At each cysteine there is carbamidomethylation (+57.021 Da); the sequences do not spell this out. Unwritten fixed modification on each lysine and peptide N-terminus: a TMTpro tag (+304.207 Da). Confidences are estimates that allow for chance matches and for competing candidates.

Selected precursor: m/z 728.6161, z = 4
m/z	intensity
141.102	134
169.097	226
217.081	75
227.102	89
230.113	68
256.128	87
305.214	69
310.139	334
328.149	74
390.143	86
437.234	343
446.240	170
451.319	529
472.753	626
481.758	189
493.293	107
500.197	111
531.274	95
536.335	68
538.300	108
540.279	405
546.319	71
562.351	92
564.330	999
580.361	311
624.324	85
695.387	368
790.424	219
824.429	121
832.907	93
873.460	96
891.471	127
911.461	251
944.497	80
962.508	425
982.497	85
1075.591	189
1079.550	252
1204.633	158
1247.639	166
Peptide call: STAPETAIECTQAPAPASEDEK, probability 0.99
Explained intensity: 81%
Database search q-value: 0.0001
From protein: Chromodomain-helicase-DNA-binding protein 4 (CHD4, Q14839)
Taxon: Homo sapiens
Peak labels: 141.102 -> internal AP-CO, 169.097 -> internal AP, 217.081 -> internal SE, 227.102 -> internal PE, 230.113 -> internal TQ, 256.128 -> internal PAS, 305.214 -> intact tag, 310.139 -> internal PET-H2O, 328.149 -> internal PET, 390.143 -> internal CTQ, 451.319 -> y1, 493.293 -> b2, 500.197 -> internal PASED, 531.274 -> y7-H2O²⁺, 536.335 -> a3, 540.279 -> y7²⁺, 546.319 -> b3-H2O, 562.351 -> y2-H2O, 564.330 -> b3, 580.361 -> y2, 624.324 -> y9²⁺, 695.387 -> y3, 790.424 -> b5, 824.429 -> y4, 873.460 -> b6-H2O, 891.471 -> b6, 911.461 -> y5, 944.497 -> b7-H2O, 962.508 -> b7, 982.497 -> y6, 1075.591 -> b8, 1079.550 -> y7, 1204.633 -> b9, 1247.639 -> y9

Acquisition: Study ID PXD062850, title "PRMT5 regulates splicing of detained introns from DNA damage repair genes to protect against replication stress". Source species: Homo sapiens. The sample: material: Merkel cell carcinoma cells. The protein sample was treated with trypsin for digestion. Mass spectrometer Orbitrap Eclipse, fragmentation HCD.